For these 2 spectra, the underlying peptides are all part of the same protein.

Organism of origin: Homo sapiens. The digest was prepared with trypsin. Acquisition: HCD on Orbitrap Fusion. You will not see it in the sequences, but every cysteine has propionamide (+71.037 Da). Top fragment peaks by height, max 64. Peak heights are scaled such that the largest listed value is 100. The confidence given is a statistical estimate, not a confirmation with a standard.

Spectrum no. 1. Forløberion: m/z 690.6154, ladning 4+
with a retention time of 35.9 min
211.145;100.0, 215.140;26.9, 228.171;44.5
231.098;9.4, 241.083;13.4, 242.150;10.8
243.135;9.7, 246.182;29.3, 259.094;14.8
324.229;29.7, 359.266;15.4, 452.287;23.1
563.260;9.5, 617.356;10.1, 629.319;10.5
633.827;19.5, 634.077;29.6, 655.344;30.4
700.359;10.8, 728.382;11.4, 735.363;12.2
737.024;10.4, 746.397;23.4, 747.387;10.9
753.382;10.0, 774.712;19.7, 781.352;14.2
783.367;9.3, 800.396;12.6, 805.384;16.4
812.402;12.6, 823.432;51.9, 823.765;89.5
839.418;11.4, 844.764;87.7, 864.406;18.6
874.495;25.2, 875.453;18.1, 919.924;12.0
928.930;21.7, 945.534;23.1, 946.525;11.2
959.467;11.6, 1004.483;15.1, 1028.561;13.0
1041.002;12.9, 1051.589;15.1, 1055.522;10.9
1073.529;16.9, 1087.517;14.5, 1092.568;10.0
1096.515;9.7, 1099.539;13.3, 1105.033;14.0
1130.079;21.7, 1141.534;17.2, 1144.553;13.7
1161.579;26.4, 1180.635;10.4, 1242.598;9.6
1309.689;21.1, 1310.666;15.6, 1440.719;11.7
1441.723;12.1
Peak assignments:
246.18	y2
359.27	y3
617.36	y5
746.40	y6
874.50	y7
945.53	y8
1092.57	y9
1041.00	y17²⁺
1105.03	y18²⁺
737.02	y18³⁺
1161.58	y19²⁺
774.71	y19³⁺
812.40	y20³⁺
844.76	y21³⁺
633.83	y21⁴⁺
228.17	b2
629.32	b16³⁺
728.38	y6-H2O
1028.56	y9-CH4SO
1096.52	y18-NH3²⁺
211.15	b2-NH3
324.23	PLL internal
452.29	PLLQ internal
634.08	y21⁴⁺ M+1
Peptide: VKPLLQVSRQEEEMM[Oxidation]AKEEELVK (prob. 0.90); or VKPLLQVSRQEEEM[Oxidation]MAKEEELVK (prob. 0.10)

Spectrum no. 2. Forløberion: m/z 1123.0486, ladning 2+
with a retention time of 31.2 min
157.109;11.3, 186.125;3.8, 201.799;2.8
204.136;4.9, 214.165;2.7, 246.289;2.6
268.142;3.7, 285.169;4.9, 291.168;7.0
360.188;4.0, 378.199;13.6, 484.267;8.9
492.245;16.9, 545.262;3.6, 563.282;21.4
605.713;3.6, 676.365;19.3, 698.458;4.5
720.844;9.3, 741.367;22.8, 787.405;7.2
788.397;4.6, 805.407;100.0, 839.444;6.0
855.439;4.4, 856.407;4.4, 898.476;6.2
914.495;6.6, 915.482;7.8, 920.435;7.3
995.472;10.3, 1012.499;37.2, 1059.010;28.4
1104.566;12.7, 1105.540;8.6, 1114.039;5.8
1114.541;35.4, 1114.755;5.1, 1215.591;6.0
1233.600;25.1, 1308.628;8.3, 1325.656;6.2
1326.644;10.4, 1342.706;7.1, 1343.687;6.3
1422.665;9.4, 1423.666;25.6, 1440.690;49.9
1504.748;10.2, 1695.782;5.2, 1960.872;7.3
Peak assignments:
204.14	y2
291.17	y3
378.20	y4
492.25	y5
563.28	y6
676.37	y7
805.41	y8
920.44	y9
1104.57	y11
1233.60	y12
1504.75	y14
285.17	b2
484.27	b4
741.37	b6
1012.50	b8
1325.66	b11
1440.69	b12
720.84	b12²⁺
186.13	y2-H2O
360.19	y4-H2O
787.41	y8-H2O
1215.59	y12-H2O
268.14	b2-NH3
995.47	b8-NH3
1308.63	b11-NH3
1422.67	b12-H2O
1423.67	b12-NH3
1114.04	parent-H2O²⁺
1114.54	parent-NH3²⁺
Peptide: RQAQQERDELADEIANSSGK (prob. 0.99)

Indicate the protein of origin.
Myosin-9 (MYH9, P35579).